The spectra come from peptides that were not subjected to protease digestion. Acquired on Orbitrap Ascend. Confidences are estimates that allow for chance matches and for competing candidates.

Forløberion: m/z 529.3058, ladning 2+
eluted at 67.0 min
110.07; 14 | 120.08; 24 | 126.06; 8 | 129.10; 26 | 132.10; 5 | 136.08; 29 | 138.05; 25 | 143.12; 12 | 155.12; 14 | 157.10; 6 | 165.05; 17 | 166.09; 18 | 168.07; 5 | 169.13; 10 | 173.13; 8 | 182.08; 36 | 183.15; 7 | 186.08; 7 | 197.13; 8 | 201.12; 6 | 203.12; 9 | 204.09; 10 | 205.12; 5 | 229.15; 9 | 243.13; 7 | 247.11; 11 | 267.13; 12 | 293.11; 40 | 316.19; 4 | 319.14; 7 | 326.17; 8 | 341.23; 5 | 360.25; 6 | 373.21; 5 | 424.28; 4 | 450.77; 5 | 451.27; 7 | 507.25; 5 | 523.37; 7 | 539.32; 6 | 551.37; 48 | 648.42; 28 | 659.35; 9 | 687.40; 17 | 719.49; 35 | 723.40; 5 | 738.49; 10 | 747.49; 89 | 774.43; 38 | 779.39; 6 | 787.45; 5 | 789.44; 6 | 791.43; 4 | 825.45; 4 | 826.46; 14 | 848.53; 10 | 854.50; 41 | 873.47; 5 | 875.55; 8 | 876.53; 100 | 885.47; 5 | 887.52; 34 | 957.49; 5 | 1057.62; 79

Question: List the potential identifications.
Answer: LARPLPVEY
How sure: confident, 99%

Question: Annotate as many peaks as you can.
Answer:
136.08,Y immonium
182.08,y(1)+
293.11,y(2)-H2O+
326.17,int. PVE
341.23,b(3)+
507.25,y(4)+
523.37,a(5)+
551.37,b(5)+
648.42,b(6)+
719.49,a(7)+
747.49,b(7)+
848.53,a(8)+
876.53,b(8)+
Further peaks fit a co-eluting peptide: GVLKIQVHY, charge 2, m/z 528.81; its peaks: b(2)+ 157.10, y(2)+ 319.14, y(5)+ 659.35, b(7)+ 738.49, y(6)+ 787.45, b(8)+ 875.55